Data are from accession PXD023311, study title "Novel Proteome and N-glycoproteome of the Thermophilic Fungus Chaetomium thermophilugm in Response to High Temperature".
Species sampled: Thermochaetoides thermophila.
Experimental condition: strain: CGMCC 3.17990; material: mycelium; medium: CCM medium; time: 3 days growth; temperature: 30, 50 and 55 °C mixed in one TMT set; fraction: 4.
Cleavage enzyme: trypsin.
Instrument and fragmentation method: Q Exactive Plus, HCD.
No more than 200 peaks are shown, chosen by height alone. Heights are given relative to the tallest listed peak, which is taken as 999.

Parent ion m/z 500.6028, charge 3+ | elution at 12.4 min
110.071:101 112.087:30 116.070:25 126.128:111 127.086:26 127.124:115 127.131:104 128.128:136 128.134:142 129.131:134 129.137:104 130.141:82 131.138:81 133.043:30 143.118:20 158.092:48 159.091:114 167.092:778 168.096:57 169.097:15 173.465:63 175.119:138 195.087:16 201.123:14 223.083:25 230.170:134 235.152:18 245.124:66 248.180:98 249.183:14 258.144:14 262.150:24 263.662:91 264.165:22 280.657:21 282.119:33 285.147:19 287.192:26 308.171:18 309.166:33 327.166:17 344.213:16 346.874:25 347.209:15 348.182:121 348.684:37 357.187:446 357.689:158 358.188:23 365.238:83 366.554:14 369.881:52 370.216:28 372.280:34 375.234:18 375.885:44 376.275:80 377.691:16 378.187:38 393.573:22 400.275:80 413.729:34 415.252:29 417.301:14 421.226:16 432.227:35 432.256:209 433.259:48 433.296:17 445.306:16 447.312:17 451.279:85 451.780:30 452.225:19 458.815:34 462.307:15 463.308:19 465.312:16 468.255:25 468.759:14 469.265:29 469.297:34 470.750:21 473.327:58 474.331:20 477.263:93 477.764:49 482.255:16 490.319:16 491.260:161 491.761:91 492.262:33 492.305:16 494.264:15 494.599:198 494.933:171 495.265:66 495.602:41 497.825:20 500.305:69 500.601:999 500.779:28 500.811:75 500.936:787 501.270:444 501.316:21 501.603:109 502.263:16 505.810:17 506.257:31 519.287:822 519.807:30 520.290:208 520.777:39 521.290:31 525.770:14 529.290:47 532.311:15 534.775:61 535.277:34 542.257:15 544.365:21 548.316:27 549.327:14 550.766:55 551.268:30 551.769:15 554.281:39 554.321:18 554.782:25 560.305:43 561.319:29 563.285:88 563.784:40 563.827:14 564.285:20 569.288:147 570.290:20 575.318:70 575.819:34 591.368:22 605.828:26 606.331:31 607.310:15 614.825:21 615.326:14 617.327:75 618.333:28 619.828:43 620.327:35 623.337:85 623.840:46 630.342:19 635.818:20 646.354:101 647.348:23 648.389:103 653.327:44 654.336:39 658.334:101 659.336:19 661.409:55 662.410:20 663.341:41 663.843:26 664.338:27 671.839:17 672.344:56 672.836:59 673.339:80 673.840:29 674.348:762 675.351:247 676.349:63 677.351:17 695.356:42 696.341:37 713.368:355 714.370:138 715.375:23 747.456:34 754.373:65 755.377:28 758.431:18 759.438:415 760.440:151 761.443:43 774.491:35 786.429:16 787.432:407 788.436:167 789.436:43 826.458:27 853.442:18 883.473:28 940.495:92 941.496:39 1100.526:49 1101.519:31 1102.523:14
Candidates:
  [+229.1629]-GLC[+57.0215]GGIH[+57.0215]SGLSR, fairly high, 90%
Mods: a TMT 6/10/11-plex tag on the N-terminus, carbamidomethylation on C3 and carbamidomethylation on H7; Elemental formula: C59[13C]4H107N20[15N]O19S; Calculated monoisotopic mass: 1498.7877 Da; Intensity explained: 71%; Bonds covered: 11 of 11; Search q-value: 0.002; Protein match: ATP synthase subunit gamma (CTHT_0057740, G0SCM3); Organism: Chaetomium thermophilum; Neutral mass: 1498.787 Da; Stretches of unproven order: none
What each peak is: 500.601 [p^3]; 519.287 [y5]; 500.936 [p^3 13C]; 674.348 [b5]; 357.187 [y6^2]; 501.270 [p^3 13C2]; 759.438 [a6]; 787.432 [b6]; 713.368 [y6]; 675.351 [b5 13C]; 432.256 [y4]; 520.290 [y5 13C]; 494.599 [p-H2O^3]; 494.933 [p-H2O^3 13C]; 788.436 [b6 13C]; 491.260 [b7^2]; 357.689 [y6^2 13C]; 760.440 [a6 13C]; 128.134 [reporter]; 175.119 [y1]; 714.370 [y6 13C]; 128.128 [reporter]; 230.170 [cleaved tag]; 129.131 [reporter]; 348.182 [y6-H2O^2]; 127.124 [reporter]; 126.128 [reporter]; 501.603 [p^3 13C3]; 129.137 [reporter]; 127.131 [reporter]; 110.071 [imm(H)]; 646.354 [a5]; 940.495 [y9]; 491.761 [b7^2 13C]; 563.285 [b9^2]; 130.141 [reporter]; 131.138 [reporter]; 400.275 [b2]; 617.327 [b4]; 245.124 [y2-NH3]; 495.265 [p-H2O^3 13C2]; 676.349 [b5 13C2]; 534.775 [b8^2]; 550.766 [y10^2]; 1100.526 [y10]; 158.092 [y1-NH3]; 433.259 [y4 13C]; 560.305 [b3]; 789.436 [b6 13C2]; 619.828 [b10^2]; 761.443 [a6 13C2]; 695.356 [y6-H2O]; 495.602 [p-H2O^3 13C3]; 663.341 [b11^2]; 563.784 [b9^2 13C]; 941.496 [y9 13C]; 554.281 [b9-H2O^2]; 348.684 [y6-H2O^2 13C]; 696.341 [y6-NH3]; 620.327 [b10^2 13C]; 413.729 [y7^2]; 372.280 [a2]; 535.277 [b8^2 13C]; 282.119 [internal H[+57.0215]S]; 492.262 [b7^2 13C2]; 521.290 [y5 13C2]; 551.268 [y10^2 13C]; 133.043 [imm(C(cam))]; 112.087 [imm(R-NH3)]; 883.473 [y8]; 618.333 [b4 13C]; 826.458 [y7]; 663.843 [b11^2 13C]; 287.192 [b1]; 554.782 [b9-H2O^2 13C]; 262.150 [y2]; 358.188 [y6^2 13C2]; 715.375 [y6 13C2]; 470.750 [y9^2]; 564.285 [b9^2 13C2]; 452.225 [internal GIH[+57.0215]S]; 308.171 [internal IH[+57.0215]]; 375.234 [y3]; 677.351 [b5 13C3]; 502.263 [y5-NH3]; 482.255 [b7-H2O^2]; 542.257 [y10-NH3^2]; 607.310 [y11^2]; 551.769 [y10^2 13C2]; 532.311 [a3]; 258.144 [internal SGL]; 201.123 [internal LS]; 525.770 [b8-H2O^2]